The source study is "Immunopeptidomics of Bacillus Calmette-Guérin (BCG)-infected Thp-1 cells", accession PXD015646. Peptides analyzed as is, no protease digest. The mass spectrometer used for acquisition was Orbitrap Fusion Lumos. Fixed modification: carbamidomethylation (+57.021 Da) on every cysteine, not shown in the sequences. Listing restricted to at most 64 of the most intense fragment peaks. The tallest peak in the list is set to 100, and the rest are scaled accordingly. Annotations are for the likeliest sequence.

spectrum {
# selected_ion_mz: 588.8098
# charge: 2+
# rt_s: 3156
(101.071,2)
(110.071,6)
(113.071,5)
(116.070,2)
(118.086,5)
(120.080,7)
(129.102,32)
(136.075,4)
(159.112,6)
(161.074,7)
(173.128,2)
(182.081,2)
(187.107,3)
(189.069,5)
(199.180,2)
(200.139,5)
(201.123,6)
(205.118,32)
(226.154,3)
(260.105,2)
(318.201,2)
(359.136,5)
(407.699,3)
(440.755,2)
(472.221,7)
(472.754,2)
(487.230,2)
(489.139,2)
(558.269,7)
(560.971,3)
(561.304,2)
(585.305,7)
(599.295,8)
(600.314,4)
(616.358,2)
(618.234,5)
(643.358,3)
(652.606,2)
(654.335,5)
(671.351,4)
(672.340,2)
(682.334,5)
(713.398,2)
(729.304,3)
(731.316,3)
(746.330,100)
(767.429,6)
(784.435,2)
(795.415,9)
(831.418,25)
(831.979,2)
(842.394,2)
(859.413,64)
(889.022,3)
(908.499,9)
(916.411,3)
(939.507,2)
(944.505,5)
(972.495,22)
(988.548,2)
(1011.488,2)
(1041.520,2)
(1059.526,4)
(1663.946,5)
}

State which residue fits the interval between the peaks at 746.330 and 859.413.
Between the peaks lies a gap of 113.083, matching leucine or isoleucine (L/I), for which the residue mass is 113.084.

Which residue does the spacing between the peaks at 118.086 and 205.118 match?
Gap 87.032: serine (S), residue mass 87.032.

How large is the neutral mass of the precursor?
Subtract 1.00728 from the m/z and multiply the result by 2: 1175.605 Da.

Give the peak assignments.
{"118.086": "y1+", "205.118": "y2+", "318.201": "y3+", "988.548": "y9+", "189.069": "b2+", "260.105": "b3+", "599.295": "b6+", "746.330": "b7+", "859.413": "b8+", "972.495": "b9+", "1059.526": "b10+", "187.107": "y2-H2O+", "682.334": "b7-CH4SO+", "729.304": "b7-NH3+", "795.415": "b8-CH4SO+", "842.394": "b8-NH3+", "908.499": "b9-CH4SO+", "1041.520": "b10-H2O+", "161.074": "a2+", "831.418": "a8+", "944.505": "a9+", "173.128": "int(IS-CO)", "200.139": "int(AK)", "201.123": "int(IS)", "226.154": "int(KP)", "359.136": "int(PNM[+15.9949])", "472.221": "int(PNM[+15.9949]I)", "487.230": "int(KPNM[+15.9949])", "585.305": "int(PNM[+15.9949]II)", "672.340": "int(PNM[+15.9949]IIS)"}

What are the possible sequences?
  GMAKPNM[+15.9949]IISV: 99%

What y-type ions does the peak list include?
y1, y2, y3 and y9.

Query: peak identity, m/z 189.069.
The peak at m/z 189.069 belongs to b2+, i.e. the first 2 residues (GM), charge 1+.